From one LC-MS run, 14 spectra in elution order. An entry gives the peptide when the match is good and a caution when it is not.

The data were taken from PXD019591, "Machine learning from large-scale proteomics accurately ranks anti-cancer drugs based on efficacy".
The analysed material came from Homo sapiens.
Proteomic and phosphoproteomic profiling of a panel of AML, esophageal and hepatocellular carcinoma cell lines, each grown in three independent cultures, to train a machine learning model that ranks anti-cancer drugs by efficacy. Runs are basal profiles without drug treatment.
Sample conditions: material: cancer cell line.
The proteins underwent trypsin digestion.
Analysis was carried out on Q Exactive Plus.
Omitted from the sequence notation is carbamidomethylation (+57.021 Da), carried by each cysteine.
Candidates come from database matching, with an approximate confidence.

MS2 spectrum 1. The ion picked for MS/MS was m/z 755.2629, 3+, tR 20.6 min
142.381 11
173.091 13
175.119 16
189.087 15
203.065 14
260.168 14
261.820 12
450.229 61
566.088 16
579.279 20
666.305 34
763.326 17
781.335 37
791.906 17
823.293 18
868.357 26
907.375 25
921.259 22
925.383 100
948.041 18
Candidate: AEGHS(ph)DDESDSEGSDSESTSR (confidence 0.80) or AEGHSDDES(ph)DSEGSDSESTSR (confidence 0.05)
Positional isomers that this scan does not fully resolve.
Interpreted peaks (first sequence):
142.381 11 ?
173.091 13 a_2
175.119 16 y_1
189.087 15 internal-ST
203.065 14 internal-SD
260.168 14 ?
261.820 12 ?
450.229 61 y_4
566.088 16 ?
579.279 20 y_5
666.305 34 y_6
763.326 17 y_7-H2O
781.335 37 y_7
791.906 17 ?
823.293 18 b_8-H3PO4
868.357 26 y_8
907.375 25 y_9-H2O
921.259 22 b_8
925.383 100 y_9
948.041 18 ?

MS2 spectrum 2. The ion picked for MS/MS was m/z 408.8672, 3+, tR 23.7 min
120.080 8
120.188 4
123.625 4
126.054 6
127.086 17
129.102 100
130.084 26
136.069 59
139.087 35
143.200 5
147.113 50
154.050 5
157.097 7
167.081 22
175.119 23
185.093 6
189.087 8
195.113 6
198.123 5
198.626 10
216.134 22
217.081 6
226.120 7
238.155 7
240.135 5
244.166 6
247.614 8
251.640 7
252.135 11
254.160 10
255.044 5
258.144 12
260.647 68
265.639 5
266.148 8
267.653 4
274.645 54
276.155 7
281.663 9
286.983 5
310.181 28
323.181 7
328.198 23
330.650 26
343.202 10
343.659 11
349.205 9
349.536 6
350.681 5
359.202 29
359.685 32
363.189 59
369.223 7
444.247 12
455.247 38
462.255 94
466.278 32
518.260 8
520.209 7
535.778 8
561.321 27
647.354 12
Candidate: SKPSS(ph)PVVSEK (confidence 0.80) or SKPS(ph)SPVVSEK (confidence 0.20)
Positional isomers that this scan does not fully resolve.
Interpreted peaks (first sequence):
120.080 8 ?
120.188 4 ?
123.625 4 ?
126.054 6 ?
127.086 17 ?
129.102 100 y_1-H2O
130.084 26 y_1-NH3
136.069 59 ?
139.087 35 ?
143.200 5 ?
147.113 50 y_1
154.050 5 ?
157.097 7 b_3(2+)
167.081 22 ?
175.119 23 ?
185.093 6 ?
189.087 8 ?
195.113 6 ?
198.123 5 b_2-H2O
198.626 10 ?
216.134 22 b_2
217.081 6 ?
226.120 7 ?
238.155 7 ?
240.135 5 ?
244.166 6 ?
247.614 8 ?
251.640 7 ?
252.135 11 ?
254.160 10 ?
255.044 5 ?
258.144 12 y_2-H2O
260.647 68 ?
265.639 5 ?
266.148 8 ?
267.653 4 ?
274.645 54 ?
276.155 7 y_2
281.663 9 ?
286.983 5 ?
310.181 28 ?
323.181 7 ?
328.198 23 ?
330.650 26 ?
343.202 10 ?
343.659 11 ?
349.205 9 ?
349.536 6 ?
350.681 5 ?
359.202 29 ?
359.685 32 ?
363.189 59 y_3
369.223 7 ?
444.247 12 y_4-H2O
455.247 38 ?
462.255 94 y_4
466.278 32 ?
518.260 8 ?
520.209 7 ?
535.778 8 ?
561.321 27 y_5
647.354 12 ?

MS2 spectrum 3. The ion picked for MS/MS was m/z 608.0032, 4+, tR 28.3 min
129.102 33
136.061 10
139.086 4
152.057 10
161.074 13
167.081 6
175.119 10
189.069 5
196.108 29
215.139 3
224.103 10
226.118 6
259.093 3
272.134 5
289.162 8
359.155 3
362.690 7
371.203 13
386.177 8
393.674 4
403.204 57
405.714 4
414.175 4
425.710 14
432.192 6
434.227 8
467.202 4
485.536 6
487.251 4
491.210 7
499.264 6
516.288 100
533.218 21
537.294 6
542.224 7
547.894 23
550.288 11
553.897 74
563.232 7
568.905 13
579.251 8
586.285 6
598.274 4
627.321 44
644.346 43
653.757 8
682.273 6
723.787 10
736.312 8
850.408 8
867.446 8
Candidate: GMKDDKEEEEDGTGS(ph)PQLNNR (confidence 0.98)
Interpreted peaks:
129.102 33 ?
136.061 10 ?
139.086 4 ?
152.057 10 ?
161.074 13 a_2
167.081 6 ?
175.119 10 y_1
189.069 5 b_2
196.108 29 ?
215.139 3 ?
224.103 10 ?
226.118 6 internal-PQ
259.093 3 internal-EE
272.134 5 y_2-NH3
289.162 8 y_2
359.155 3 internal-KDD
362.690 7 y_6-NH3(2+)
371.203 13 y_6(2+)
386.177 8 y_3-NH3
393.674 4 b_7-H2O(2+)
403.204 57 y_3
405.714 4 y_7-H3PO4(2+)
414.175 4 ?
425.710 14 ?
432.192 6 b_4
434.227 8 y_8-H3PO4(2+)
467.202 4 b_8(2+)
485.536 6 ?
487.251 4 internal-KDDK
491.210 7 ?
499.264 6 y_4-NH3
516.288 100 y_4
533.218 21 ?
537.294 6 ?
542.224 7 ?
547.894 23 ?
550.288 11 ?
553.897 74 ?
563.232 7 ?
568.905 13 ?
579.251 8 ?
586.285 6 ?
598.274 4 ?
627.321 44 y_5-NH3
644.346 43 y_5
653.757 8 b_11(2+)
682.273 6 b_12(2+)
723.787 10 b_13-H2O(2+)
736.312 8 ?
850.408 8 ?
867.446 8 y_8-H3PO4

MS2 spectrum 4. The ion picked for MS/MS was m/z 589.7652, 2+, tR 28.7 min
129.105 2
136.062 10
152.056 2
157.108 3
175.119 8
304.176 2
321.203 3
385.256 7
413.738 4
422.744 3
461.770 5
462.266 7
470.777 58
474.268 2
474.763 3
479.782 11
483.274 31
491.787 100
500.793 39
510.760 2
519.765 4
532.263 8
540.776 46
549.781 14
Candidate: RFS(ph)RS(ph)PIR (confidence 0.90)
Interpreted peaks:
129.105 2 ?
136.062 10 ?
152.056 2 ?
157.108 3 y_1-H2O
175.119 8 y_1
304.176 2 b_2
321.203 3 ?
385.256 7 y_3
413.738 4 ?
422.744 3 ?
461.770 5 ?
462.266 7 ?
470.777 58 ?
474.268 2 ?
474.763 3 ?
479.782 11 ?
483.274 31 ?
491.787 100 ?
500.793 39 ?
510.760 2 ?
519.765 4 ?
532.263 8 ?
540.776 46 precursor-H3PO4(2+)
549.781 14 ?

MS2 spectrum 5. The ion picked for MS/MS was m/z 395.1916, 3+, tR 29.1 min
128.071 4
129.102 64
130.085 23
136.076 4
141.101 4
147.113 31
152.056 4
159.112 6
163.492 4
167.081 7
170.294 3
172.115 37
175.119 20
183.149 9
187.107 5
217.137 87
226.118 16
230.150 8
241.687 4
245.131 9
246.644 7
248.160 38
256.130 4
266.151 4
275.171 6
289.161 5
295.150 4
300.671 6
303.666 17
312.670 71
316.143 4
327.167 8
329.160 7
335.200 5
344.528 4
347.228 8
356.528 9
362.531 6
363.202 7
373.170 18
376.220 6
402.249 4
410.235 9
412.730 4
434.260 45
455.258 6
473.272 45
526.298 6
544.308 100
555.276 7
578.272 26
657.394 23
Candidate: DKEIS(ph)PSVTK (confidence 0.99)
Interpreted peaks:
128.071 4 ?
129.102 64 y_1-H2O
130.085 23 y_1-NH3
136.076 4 ?
141.101 4 ?
147.113 31 y_1
152.056 4 ?
159.112 6 ?
163.492 4 ?
167.081 7 ?
170.294 3 ?
172.115 37 ?
175.119 20 ?
183.149 9 ?
187.107 5 ?
217.137 87 ?
226.118 16 b_2-H2O
230.150 8 y_2-H2O
241.687 4 ?
245.131 9 ?
246.644 7 ?
248.160 38 y_2
256.130 4 ?
266.151 4 ?
275.171 6 ?
289.161 5 ?
295.150 4 ?
300.671 6 y_6-H3PO4(2+)
303.666 17 ?
312.670 71 ?
316.143 4 ?
327.167 8 ?
329.160 7 ?
335.200 5 ?
344.528 4 ?
347.228 8 y_3
356.528 9 ?
362.531 6 precursor-H3PO4(3+)
363.202 7 ?
373.170 18 b_3
376.220 6 ?
402.249 4 ?
410.235 9 ?
412.730 4 ?
434.260 45 y_4
455.258 6 ?
473.272 45 ?
526.298 6 ?
544.308 100 ?
555.276 7 b_5-H3PO4
578.272 26 ?
657.394 23 ?

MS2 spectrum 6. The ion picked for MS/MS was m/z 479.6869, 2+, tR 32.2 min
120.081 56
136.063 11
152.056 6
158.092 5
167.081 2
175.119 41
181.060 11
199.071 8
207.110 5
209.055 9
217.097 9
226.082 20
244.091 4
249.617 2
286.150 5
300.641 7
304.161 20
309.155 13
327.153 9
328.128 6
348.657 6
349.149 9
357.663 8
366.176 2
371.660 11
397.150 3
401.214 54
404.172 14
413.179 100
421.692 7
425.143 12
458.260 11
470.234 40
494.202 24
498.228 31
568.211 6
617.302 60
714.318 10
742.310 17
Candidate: ENFS(ph)PER (confidence 0.98)
Interpreted peaks:
120.081 56 immonium F
136.063 11 ?
152.056 6 ?
158.092 5 y_1-NH3
167.081 2 ?
175.119 41 y_1
181.060 11 ?
199.071 8 ?
207.110 5 ?
209.055 9 ?
217.097 9 ?
226.082 20 b_2-H2O
244.091 4 b_2
249.617 2 ?
286.150 5 y_2-H2O
300.641 7 ?
304.161 20 y_2
309.155 13 y_5-H3PO4(2+)
327.153 9 ?
328.128 6 ?
348.657 6 ?
349.149 9 ?
357.663 8 ?
366.176 2 y_6-H3PO4(2+)
371.660 11 ?
397.150 3 ?
401.214 54 y_3
404.172 14 ?
413.179 100 ?
421.692 7 ?
425.143 12 ?
458.260 11 ?
470.234 40 y_4-H3PO4
494.202 24 ?
498.228 31 ?
568.211 6 y_4
617.302 60 y_5-H3PO4
714.318 10 ?
742.310 17 ?

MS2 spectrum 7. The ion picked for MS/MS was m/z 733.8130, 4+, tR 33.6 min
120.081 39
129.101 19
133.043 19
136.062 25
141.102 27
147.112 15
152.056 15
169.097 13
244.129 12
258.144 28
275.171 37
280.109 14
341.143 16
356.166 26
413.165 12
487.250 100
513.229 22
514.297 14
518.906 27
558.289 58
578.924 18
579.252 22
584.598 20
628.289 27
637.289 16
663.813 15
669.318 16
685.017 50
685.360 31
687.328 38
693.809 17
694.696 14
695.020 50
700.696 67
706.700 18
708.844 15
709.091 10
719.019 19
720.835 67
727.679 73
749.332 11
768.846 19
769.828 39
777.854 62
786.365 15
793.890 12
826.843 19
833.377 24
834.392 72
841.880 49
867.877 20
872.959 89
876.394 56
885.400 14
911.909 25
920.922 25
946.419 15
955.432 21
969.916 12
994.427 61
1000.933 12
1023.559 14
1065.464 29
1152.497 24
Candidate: S(ph)VEDVRPHHTDANNQSACFEAPDQK (confidence 0.90) or SVEDVRPHHT(ph)DANNQSACFEAPDQK (confidence 0.10)
Positional isomers that this scan does not fully resolve.
Interpreted peaks (first sequence):
120.081 39 immonium F
129.101 19 y_1-H2O
133.043 19 immonium C(cam)
136.062 25 ?
141.102 27 ?
147.112 15 y_1
152.056 15 ?
169.097 13 b_2-H3PO4
244.129 12 y_4(2+)
258.144 28 y_2-NH3
275.171 37 y_2
280.109 14 ?
341.143 16 internal-PDQ
356.166 26 ?
413.165 12 b_4-H3PO4
487.250 100 y_4
513.229 22 ?
514.297 14 ?
518.906 27 ?
558.289 58 y_5
578.924 18 ?
579.252 22 ?
584.598 20 ?
628.289 27 b_11-H3PO4(2+)
637.289 16 ?
663.813 15 b_12-H3PO4(2+)
669.318 16 y_6-H2O
685.017 50 ?
685.360 31 ?
687.328 38 y_6
693.809 17 ?
694.696 14 ?
695.020 50 ?
700.696 67 ?
706.700 18 ?
708.844 15 ?
709.091 10 ?
719.019 19 ?
720.835 67 b_13-H3PO4(2+)
727.679 73 ?
749.332 11 ?
768.846 19 ?
769.828 39 b_13(2+)
777.854 62 b_14-H3PO4(2+)
786.365 15 ?
793.890 12 ?
826.843 19 b_14(2+)
833.377 24 ?
834.392 72 y_7
841.880 49 b_15-H3PO4(2+)
867.877 20 ?
872.959 89 ?
876.394 56 ?
885.400 14 b_16-H3PO4(2+)
911.909 25 ?
920.922 25 b_17-H3PO4(2+)
946.419 15 ?
955.432 21 ?
969.916 12 ?
994.427 61 y_8
1000.933 12 b_18-H3PO4(2+)
1023.559 14 ?
1065.464 29 y_9
1152.497 24 y_10

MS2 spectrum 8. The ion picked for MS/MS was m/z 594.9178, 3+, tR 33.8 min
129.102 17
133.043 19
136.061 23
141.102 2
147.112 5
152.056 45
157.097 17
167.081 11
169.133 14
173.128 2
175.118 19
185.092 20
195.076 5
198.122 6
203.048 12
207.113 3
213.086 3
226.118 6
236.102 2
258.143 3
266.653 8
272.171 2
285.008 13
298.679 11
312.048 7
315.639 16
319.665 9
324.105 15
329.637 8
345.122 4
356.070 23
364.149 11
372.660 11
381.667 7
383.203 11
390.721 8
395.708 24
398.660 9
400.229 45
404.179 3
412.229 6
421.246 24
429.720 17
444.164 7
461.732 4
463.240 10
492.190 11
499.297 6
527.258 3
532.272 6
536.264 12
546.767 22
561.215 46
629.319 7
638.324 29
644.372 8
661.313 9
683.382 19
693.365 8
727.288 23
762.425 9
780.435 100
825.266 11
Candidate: RS(ph)PAS(ph)PSCPSPVPQR (confidence 0.99)
Interpreted peaks:
129.102 17 ?
133.043 19 immonium C(cam)
136.061 23 ?
141.102 2 ?
147.112 5 ?
152.056 45 ?
157.097 17 ?
167.081 11 ?
169.133 14 ?
173.128 2 ?
175.118 19 y_1
185.092 20 ?
195.076 5 ?
198.122 6 ?
203.048 12 ?
207.113 3 ?
213.086 3 ?
226.118 6 ?
236.102 2 ?
258.143 3 ?
266.653 8 ?
272.171 2 ?
285.008 13 ?
298.679 11 y_5(2+)
312.048 7 ?
315.639 16 ?
319.665 9 ?
324.105 15 b_2
329.637 8 b_6-H3PO4(2+)
345.122 4 internal-PSC
356.070 23 ?
364.149 11 ?
372.660 11 ?
381.667 7 ?
383.203 11 y_3-NH3
390.721 8 y_7(2+)
395.708 24 ?
398.660 9 ?
400.229 45 y_3
404.179 3 ?
412.229 6 ?
421.246 24 ?
429.720 17 ?
444.164 7 ?
461.732 4 y_8-H2O(2+)
463.240 10 ?
492.190 11 b_4
499.297 6 y_4
527.258 3 ?
532.272 6 ?
536.264 12 ?
546.767 22 ?
561.215 46 b_5-H3PO4
629.319 7 ?
638.324 29 ?
644.372 8 ?
661.313 9 ?
683.382 19 y_6
693.365 8 ?
727.288 23 ?
762.425 9 y_7-H2O
780.435 100 y_7
825.266 11 b_7-H2O

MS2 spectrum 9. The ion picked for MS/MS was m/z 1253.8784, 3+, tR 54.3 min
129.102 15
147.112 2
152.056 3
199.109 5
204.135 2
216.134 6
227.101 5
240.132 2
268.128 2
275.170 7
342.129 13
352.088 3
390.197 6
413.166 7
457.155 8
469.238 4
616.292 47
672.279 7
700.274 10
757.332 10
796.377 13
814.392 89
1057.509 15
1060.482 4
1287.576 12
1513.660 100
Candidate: SKPSS(ph)PVVS(ph)EKEFNLDDNIPEDDSGVPTPEDAGK (confidence 0.65) or SKPS(ph)SPVVS(ph)EKEFNLDDNIPEDDSGVPTPEDAGK (confidence 0.15) or SKPS(ph)S(ph)PVVSEKEFNLDDNIPEDDSGVPTPEDAGK (confidence 0.05)
Positional isomers that this scan does not fully resolve.
Interpreted peaks (first sequence):
129.102 15 y_1-H2O
147.112 2 y_1
152.056 3 ?
199.109 5 b_2-NH3
204.135 2 y_2
216.134 6 b_2
227.101 5 internal-PE
240.132 2 ?
268.128 2 ?
275.170 7 y_3
342.129 13 internal-PED
352.088 3 internal-PSS(ph)
390.197 6 y_4
413.166 7 internal-PEDA
457.155 8 internal-PEDD
469.238 4 b_5-H3PO4
616.292 47 y_6
672.279 7 ?
700.274 10 ?
757.332 10 y_15(2+)
796.377 13 y_8-H2O
814.392 89 y_8
1057.509 15 y_11
1060.482 4 ?
1287.576 12 y_13
1513.660 100 y_15

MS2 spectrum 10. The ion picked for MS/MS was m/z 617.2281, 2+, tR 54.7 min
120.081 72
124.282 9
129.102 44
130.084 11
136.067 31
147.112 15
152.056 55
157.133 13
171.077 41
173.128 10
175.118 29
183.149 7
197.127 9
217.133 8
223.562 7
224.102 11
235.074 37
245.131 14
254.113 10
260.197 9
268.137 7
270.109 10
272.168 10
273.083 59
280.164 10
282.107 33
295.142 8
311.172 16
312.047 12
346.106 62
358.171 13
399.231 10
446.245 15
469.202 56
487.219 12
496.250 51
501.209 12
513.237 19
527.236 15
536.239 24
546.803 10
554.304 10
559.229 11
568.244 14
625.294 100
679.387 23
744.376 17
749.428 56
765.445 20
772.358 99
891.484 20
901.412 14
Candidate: (pyro)-QRIDEFES(ph)M(ox) (confidence 0.98)
Interpreted peaks:
120.081 72 immonium F
124.282 9 ?
129.102 44 ?
130.084 11 ?
136.067 31 ?
147.112 15 ?
152.056 55 ?
157.133 13 ?
171.077 41 ?
173.128 10 ?
175.118 29 ?
183.149 7 ?
197.127 9 ?
217.133 8 ?
223.562 7 ?
224.102 11 ?
235.074 37 y_2-H3PO4
245.131 14 ?
254.113 10 ?
260.197 9 ?
268.137 7 b_2
270.109 10 ?
272.168 10 ?
273.083 59 ?
280.164 10 ?
282.107 33 ?
295.142 8 ?
311.172 16 ?
312.047 12 ?
346.106 62 ?
358.171 13 ?
399.231 10 ?
446.245 15 ?
469.202 56 ?
487.219 12 ?
496.250 51 b_4
501.209 12 ?
513.237 19 ?
527.236 15 ?
536.239 24 ?
546.803 10 ?
554.304 10 ?
559.229 11 ?
568.244 14 precursor-H3PO4(2+)
625.294 100 b_5
679.387 23 ?
744.376 17 ?
749.428 56 ?
765.445 20 ?
772.358 99 b_6
891.484 20 ?
901.412 14 b_7

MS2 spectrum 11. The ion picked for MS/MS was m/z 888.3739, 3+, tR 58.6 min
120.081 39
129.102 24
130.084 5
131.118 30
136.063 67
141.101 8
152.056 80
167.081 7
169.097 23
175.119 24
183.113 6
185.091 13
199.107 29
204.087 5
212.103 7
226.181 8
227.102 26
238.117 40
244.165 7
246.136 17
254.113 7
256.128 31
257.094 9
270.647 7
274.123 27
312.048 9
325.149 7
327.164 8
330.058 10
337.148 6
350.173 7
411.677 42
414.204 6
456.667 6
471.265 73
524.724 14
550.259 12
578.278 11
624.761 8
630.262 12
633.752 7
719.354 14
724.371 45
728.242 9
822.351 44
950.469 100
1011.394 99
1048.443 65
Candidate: SRS(ph)AMDSPVPASMFAPEPSS(ph)PGAAR (confidence 0.45) or S(ph)RSAMDSPVPASMFAPEPSS(ph)PGAAR (confidence 0.30) or SRSAMDS(ph)PVPASMFAPEPSS(ph)PGAAR (confidence 0.05)
Positional isomers that this scan does not fully resolve.
Interpreted peaks (first sequence):
120.081 39 immonium F
129.102 24 ?
130.084 5 ?
131.118 30 ?
136.063 67 ?
141.101 8 internal-PA-CO
152.056 80 ?
167.081 7 internal-SP-H2O
169.097 23 internal-PA
175.119 24 y_1
183.113 6 ?
185.091 13 internal-SP
199.107 29 internal-PE-CO
204.087 5 ?
212.103 7 ?
226.181 8 ?
227.102 26 internal-PE
238.117 40 internal-PAS-H2O
244.165 7 ?
246.136 17 ?
254.113 7 ?
256.128 31 internal-PAS
257.094 9 ?
270.647 7 y_6-H3PO4(2+)
274.123 27 ?
312.048 9 ?
325.149 7 ?
327.164 8 ?
330.058 10 ?
337.148 6 ?
350.173 7 ?
411.677 42 y_8(2+)
414.204 6 ?
456.667 6 b_8(2+)
471.265 73 y_5
524.724 14 y_10(2+)
550.259 12 ?
578.278 11 ?
624.761 8 b_12-H2O(2+)
630.262 12 b_6-H3PO4
633.752 7 ?
719.354 14 ?
724.371 45 y_8-H3PO4
728.242 9 b_6
822.351 44 y_8
950.469 100 y_10-H3PO4
1011.394 99 b_9
1048.443 65 y_10

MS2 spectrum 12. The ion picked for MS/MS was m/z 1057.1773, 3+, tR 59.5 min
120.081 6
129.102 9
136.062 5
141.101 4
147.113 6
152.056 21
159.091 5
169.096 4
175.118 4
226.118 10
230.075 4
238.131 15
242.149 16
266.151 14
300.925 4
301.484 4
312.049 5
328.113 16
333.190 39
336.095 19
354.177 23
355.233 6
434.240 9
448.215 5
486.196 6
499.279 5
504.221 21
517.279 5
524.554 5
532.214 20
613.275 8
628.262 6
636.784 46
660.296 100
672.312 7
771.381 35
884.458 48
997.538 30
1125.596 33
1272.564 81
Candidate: FQHTSAVILQLQPAS(ph)PVPQQCVPDDWK (confidence 0.90)
Interpreted peaks:
120.081 6 immonium F
129.102 9 y_1-H2O
136.062 5 ?
141.101 4 internal-PA-CO
147.113 6 y_1
152.056 21 ?
159.091 5 immonium W
169.096 4 internal-PA
175.118 4 ?
226.118 10 internal-QP
230.075 4 ?
238.131 15 ?
242.149 16 internal-LQ
266.151 14 ?
300.925 4 ?
301.484 4 ?
312.049 5 ?
328.113 16 internal-PDD
333.190 39 y_2
336.095 19 internal-PAS(ph)
354.177 23 internal-PQQ
355.233 6 internal-ILQ
434.240 9 ?
448.215 5 y_3
486.196 6 ?
499.279 5 b_9(2+)
504.221 21 ?
517.279 5 ?
524.554 5 ?
532.214 20 internal-PAS(ph)PV
613.275 8 internal-PQQCV
628.262 6 y_10-NH3(2+)
636.784 46 y_10(2+)
660.296 100 y_5
672.312 7 b_6
771.381 35 b_7
884.458 48 b_8
997.538 30 b_9
1125.596 33 b_10
1272.564 81 y_10

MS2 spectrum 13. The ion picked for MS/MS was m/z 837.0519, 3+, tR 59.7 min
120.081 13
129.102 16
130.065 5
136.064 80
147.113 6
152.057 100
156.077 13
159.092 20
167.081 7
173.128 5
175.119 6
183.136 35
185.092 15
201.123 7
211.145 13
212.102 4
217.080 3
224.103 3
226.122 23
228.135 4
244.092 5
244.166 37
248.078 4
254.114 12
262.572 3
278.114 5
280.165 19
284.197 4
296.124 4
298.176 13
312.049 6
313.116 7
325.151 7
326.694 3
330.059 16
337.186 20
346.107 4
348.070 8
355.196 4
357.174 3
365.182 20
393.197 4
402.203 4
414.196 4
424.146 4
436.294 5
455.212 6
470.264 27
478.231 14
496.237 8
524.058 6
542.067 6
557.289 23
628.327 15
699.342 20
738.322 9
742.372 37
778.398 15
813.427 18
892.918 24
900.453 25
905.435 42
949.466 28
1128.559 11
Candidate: LSEPSLPIEDS(ph)QDLYNASPEPK (confidence 0.85)
Interpreted peaks:
120.081 13 ?
129.102 16 y_1-H2O
130.065 5 ?
136.064 80 ?
147.113 6 y_1
152.057 100 ?
156.077 13 ?
159.092 20 ?
167.081 7 ?
173.128 5 a_2
175.119 6 ?
183.136 35 ?
185.092 15 ?
201.123 7 b_2
211.145 13 ?
212.102 4 ?
217.080 3 ?
224.103 3 ?
226.122 23 ?
228.135 4 ?
244.092 5 ?
244.166 37 y_2
248.078 4 ?
254.114 12 ?
262.572 3 ?
278.114 5 ?
280.165 19 internal-PSL-H2O
284.197 4 ?
296.124 4 ?
298.176 13 internal-PSL
312.049 6 ?
313.116 7 ?
325.151 7 ?
326.694 3 ?
330.059 16 ?
337.186 20 ?
346.107 4 ?
348.070 8 ?
355.196 4 y_3-H2O
357.174 3 internal-QDL
365.182 20 ?
393.197 4 ?
402.203 4 ?
414.196 4 ?
424.146 4 ?
436.294 5 ?
455.212 6 internal-PIED
470.264 27 y_4
478.231 14 ?
496.237 8 b_5-H2O
524.058 6 ?
542.067 6 ?
557.289 23 y_5
628.327 15 y_6
699.342 20 ?
738.322 9 ?
742.372 37 y_7
778.398 15 ?
813.427 18 ?
892.918 24 y_16-H3PO4(2+)
900.453 25 ?
905.435 42 y_8
949.466 28 y_17-H3PO4(2+)
1128.559 11 ?

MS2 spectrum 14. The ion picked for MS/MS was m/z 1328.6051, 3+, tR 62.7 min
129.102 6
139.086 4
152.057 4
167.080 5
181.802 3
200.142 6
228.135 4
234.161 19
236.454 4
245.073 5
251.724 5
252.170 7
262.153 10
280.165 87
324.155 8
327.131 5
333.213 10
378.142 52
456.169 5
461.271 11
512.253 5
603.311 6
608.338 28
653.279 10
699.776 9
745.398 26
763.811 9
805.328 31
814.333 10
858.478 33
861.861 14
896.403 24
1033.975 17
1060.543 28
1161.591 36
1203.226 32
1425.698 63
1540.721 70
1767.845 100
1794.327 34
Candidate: S(ph)PLPPEEEAKDEEEDQTLVNLDTYTSDLHFQVSK (confidence 0.90)
Interpreted peaks:
129.102 6 y_1-H2O
139.086 4 ?
152.057 4 ?
167.080 5 b_2-H3PO4
181.802 3 ?
200.142 6 ?
228.135 4 internal-NL
234.161 19 ?
236.454 4 ?
245.073 5 ?
251.724 5 ?
252.170 7 ?
262.153 10 ?
280.165 87 b_3-H3PO4
324.155 8 internal-PPE
327.131 5 ?
333.213 10 y_3
378.142 52 b_3
456.169 5 ?
461.271 11 y_4
512.253 5 ?
603.311 6 b_6-H3PO4
608.338 28 y_5
653.279 10 internal-PPEEEA
699.776 9 ?
745.398 26 y_6
763.811 9 ?
805.328 31 ?
814.333 10 ?
858.478 33 y_7
861.861 14 ?
896.403 24 ?
1033.975 17 ?
1060.543 28 y_9
1161.591 36 y_10
1203.226 32 ?
1425.698 63 y_12
1540.721 70 y_13
1767.845 100 y_15
1794.327 34 ?